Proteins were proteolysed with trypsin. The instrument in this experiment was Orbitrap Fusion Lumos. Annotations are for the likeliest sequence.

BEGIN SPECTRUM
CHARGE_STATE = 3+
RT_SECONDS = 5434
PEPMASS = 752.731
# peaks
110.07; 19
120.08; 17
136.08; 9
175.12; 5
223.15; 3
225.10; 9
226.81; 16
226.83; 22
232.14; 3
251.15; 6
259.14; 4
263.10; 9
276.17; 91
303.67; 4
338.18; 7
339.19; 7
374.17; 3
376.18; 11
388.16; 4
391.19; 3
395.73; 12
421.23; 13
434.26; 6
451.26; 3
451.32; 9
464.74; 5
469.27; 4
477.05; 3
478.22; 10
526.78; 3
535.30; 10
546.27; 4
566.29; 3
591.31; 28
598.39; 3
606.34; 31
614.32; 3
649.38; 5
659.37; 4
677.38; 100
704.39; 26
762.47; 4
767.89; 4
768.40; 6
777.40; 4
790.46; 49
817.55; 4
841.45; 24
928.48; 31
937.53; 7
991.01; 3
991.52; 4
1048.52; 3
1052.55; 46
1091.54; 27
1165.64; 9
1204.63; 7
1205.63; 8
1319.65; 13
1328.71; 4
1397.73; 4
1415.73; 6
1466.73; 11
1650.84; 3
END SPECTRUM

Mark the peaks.
175.12	y1 +R
276.17	y2 +T
391.19	y3 +D
478.22	y4 +S
591.31	y5 +L
704.39	y6 +L
841.45	y7 +H
421.23	y7++
928.48	y8 +S
464.74	y8++
1091.54	y9 +Y
546.27	y9++
1204.63	y10 +L
1319.65	y11 +D
1466.73	y12 +F
1650.84	y14 +AI
434.26	b1 +[TMTpro]-E
535.30	b2 +T
606.34	b3 +A
677.38	b4 +A
790.46	b5 +I
937.53	b6 +F
1052.55	b7 +D
1165.64	b8 +L
1328.71	b9 +Y
1415.73	b10 +S
991.01	b15++
259.14	y2-NH3
374.17	y3-NH3
659.37	b4-H2O
1397.73	b10-H2O
767.89	b11-H2O++
649.38	a4
762.47	a5
223.15	internal HL-CO
225.10	internal SH
251.15	internal HL
263.10	internal FD
338.18	internal SHL
376.18	internal IFD
388.16	internal YSH
451.26	internal SHLL
110.07	immonium H
120.08	immonium F
136.08	immonium Y
991.52	b15++ M+1
1205.63	y10 M+1

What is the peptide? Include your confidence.
[TMTpro]-ETAAIFDLYSHLLSDTR [confident, 99%]

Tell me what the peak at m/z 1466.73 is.
m/z 1466.73 = y12; the last 12 residues (FDLYSHLLSDTR), charge 1+.